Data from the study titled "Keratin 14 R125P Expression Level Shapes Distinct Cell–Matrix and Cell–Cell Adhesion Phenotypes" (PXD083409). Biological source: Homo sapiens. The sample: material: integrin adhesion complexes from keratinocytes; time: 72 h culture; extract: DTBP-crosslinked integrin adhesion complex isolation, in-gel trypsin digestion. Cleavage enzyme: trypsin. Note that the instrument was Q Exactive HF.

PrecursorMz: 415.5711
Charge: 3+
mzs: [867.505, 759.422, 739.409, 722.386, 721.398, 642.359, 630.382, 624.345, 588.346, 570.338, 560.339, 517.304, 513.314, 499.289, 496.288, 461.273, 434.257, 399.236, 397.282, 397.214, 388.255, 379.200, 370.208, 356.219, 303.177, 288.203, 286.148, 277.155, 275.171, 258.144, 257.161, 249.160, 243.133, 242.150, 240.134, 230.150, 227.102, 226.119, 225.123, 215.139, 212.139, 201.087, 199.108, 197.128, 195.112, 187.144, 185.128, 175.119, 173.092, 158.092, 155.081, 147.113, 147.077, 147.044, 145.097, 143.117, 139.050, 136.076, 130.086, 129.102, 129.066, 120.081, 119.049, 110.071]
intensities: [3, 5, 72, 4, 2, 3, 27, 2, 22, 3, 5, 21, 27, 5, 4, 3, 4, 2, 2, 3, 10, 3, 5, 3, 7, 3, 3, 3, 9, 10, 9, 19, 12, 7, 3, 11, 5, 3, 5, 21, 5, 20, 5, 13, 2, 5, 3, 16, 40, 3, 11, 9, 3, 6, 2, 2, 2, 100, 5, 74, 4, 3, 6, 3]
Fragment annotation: y1 +R = 175.119; y2 +I = 288.203; y4 +PQ = 513.314; y4++ = 257.161; y5 +E = 642.359; y6 +P = 739.409; y6++ = 370.208; y7 +K = 867.505; y7++ = 434.257; b2 +YL = 277.155; y1-NH3 = 158.092; y3-NH3 = 399.236; y4-NH3 = 496.288; y5-H2O = 624.345; y6-H2O = 721.398; y6-NH3 = 722.386; a2 = 249.160; immonium Y = 136.076
Best match: YLTKPEPQIR
Confidence: 99%
Other candidates: none found
Modified residues: none
Theoretical neutral mass: 1243.6925 Da
Error: -0.8 ppm
Intensity explained: 40%
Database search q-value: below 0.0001
Taxon: Homo sapiens